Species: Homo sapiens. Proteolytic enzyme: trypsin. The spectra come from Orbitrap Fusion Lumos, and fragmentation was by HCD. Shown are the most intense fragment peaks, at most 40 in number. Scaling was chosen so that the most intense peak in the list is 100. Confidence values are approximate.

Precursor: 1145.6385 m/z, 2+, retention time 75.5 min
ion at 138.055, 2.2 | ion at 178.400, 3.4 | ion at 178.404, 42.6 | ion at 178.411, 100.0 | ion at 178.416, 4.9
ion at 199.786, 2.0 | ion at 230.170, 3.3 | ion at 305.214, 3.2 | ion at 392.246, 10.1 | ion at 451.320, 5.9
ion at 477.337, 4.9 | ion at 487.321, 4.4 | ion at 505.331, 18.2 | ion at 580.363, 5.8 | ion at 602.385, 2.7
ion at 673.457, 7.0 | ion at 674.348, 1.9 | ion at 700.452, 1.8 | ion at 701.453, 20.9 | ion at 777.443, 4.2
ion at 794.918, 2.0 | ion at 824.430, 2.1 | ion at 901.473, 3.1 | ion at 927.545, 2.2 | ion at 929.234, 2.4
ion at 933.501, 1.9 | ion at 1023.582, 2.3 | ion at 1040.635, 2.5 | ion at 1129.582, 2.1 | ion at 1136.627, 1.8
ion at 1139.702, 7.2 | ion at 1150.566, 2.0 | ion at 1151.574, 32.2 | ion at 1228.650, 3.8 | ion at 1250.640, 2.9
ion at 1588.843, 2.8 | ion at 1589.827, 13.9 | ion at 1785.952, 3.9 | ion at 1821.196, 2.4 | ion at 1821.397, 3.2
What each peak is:
305.214	tag ion
392.246	b1
451.320	y1
477.337	a2
487.321	b2-18
505.331	b2
580.363	y2
602.385	b3
673.457	a4
701.453	b4
824.430	y4
927.545	b6
1040.635	b7
1136.627	prec-18^2
1139.702	b8
1151.574	y7
1250.640	y8
1589.827	y11
1785.952	y13
Peptide: (+304.21)-SLPVPQ(+0.98)LVPETEDEK(+304.21)
How sure: 98%
PTMs: a TMTpro tag on the N-terminus, deamidation on Q6 and a TMTpro tag on K15; Intensity explained: 44%; Cleavages seen: 10 of 14; Protein: Cytosolic acyl coenzyme A thioester hydrolase (ACOT7, O00154); Species: Homo sapiens; Measured neutral mass: 2289.262 Da; Order not fixed by the main ion series: P5-Q6, P9-T11, E12-D13